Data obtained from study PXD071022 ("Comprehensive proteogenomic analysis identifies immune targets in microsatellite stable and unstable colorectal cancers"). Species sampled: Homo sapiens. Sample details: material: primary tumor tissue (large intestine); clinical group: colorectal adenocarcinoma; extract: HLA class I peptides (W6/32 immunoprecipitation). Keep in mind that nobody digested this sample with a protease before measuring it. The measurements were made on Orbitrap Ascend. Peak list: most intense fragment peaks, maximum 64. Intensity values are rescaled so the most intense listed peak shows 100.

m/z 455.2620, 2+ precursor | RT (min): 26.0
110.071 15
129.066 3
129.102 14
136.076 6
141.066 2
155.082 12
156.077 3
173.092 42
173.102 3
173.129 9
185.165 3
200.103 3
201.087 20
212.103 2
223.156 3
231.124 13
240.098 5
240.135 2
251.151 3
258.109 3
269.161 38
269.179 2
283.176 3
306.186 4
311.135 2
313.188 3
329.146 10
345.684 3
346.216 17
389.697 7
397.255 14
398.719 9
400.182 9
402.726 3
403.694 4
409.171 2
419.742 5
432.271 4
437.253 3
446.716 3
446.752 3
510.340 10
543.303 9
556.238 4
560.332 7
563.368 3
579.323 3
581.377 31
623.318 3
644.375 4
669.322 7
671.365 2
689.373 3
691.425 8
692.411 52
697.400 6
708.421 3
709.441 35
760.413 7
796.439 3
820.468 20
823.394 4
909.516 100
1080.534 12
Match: AEQALKHL
Confidence: low, 50%
Competing matches: AEQAIKHL (low, 50%)
Mass alone cannot separate the I and L versions.
Marked peaks, assuming the first:
110.071 15 immonium H
129.066 3 n/a
129.102 14 n/a
136.076 6 n/a
141.066 2 n/a
155.082 12 n/a
156.077 3 n/a
173.092 42 a2
173.102 3 n/a
173.129 9 n/a
185.165 3 n/a
200.103 3 internal QA
201.087 20 b2
212.103 2 n/a
223.156 3 n/a
231.124 13 n/a
240.098 5 internal EQ-H2O
240.135 2 n/a
251.151 3 y2-H2O
258.109 3 internal EQ
269.161 38 y2
269.179 2 n/a
283.176 3 n/a
306.186 4 n/a
311.135 2 b3-H2O
313.188 3 internal QAL
329.146 10 b3
345.684 3 n/a
346.216 17 n/a
389.697 7 n/a
397.255 14 y3
398.719 9 n/a
400.182 9 b4
402.726 3 n/a
403.694 4 n/a
409.171 2 n/a
419.742 5 y7++
432.271 4 n/a
437.253 3 n/a
446.716 3 n/a
446.752 3 precursor-NH3++
510.340 10 y4
543.303 9 n/a
556.238 4 n/a
560.332 7 n/a
563.368 3 n/a
579.323 3 n/a
581.377 31 y5
623.318 3 n/a
644.375 4 n/a
669.322 7 n/a
671.365 2 n/a
689.373 3 n/a
691.425 8 n/a
692.411 52 y6-NH3
697.400 6 n/a
708.421 3 n/a
709.441 35 y6
760.413 7 b7-H2O
796.439 3 n/a
820.468 20 y7-H2O
823.394 4 n/a
909.516 100 precursor
1080.534 12 n/a